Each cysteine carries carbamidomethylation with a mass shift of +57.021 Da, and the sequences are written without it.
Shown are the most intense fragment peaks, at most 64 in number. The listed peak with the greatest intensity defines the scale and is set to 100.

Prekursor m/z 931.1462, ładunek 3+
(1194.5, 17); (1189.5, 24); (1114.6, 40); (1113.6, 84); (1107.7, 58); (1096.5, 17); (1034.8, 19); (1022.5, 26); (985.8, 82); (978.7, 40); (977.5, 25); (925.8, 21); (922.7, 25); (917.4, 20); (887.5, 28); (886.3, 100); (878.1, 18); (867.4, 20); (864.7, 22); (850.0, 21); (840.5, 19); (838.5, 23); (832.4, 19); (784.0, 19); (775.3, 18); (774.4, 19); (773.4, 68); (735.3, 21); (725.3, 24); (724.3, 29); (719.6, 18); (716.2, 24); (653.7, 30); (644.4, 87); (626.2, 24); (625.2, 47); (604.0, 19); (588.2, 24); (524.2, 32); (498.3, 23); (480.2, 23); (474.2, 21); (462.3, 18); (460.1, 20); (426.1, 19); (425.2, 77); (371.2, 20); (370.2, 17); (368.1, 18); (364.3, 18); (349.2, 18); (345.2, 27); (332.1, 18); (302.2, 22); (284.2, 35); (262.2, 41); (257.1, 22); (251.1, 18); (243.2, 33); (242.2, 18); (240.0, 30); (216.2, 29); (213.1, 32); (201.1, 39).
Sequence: SLYSKDELRDVYQTAGQLVTVYDK, very strong, 99%
Molecular formula: C124H195N31O42 | Theoretical neutral mass: 2790.4076 Da | Mass error: +3.3 ppm | Neutral mass: 2790.417 Da | Residues whose order the peaks leave open: S1-L2, S4-Y12, G16-L18, D23-K24
Ion assignments: 262.2 [y2], 425.2 [y3], 213.1 [y3²⁺], 524.2 [y4], 625.2 [y5], 724.3 [y6], 1022.5 [y9], 1194.5 [y11], 864.7 [y22³⁺], 201.1 [b2], 364.3 [b3], 735.3 [b12²⁺], 850.0 [b14²⁺], 1034.8 [b18²⁺], 1189.5 [b10-H2O], 426.1 [y3 iso1], 626.2 [y5 iso1]

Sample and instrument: The biological source of the sample is Bacillus subtilis subsp. subtilis NCIB 3610 = ATCC 6051 = DSM 10. Sample details: strain: NCIB 3610; material: pellicle biofilm cells; time: 32 h. Digest: trypsin. The method of fragmentation was HCD. Fragment masses are of low resolution, good to about 0.5 m/z.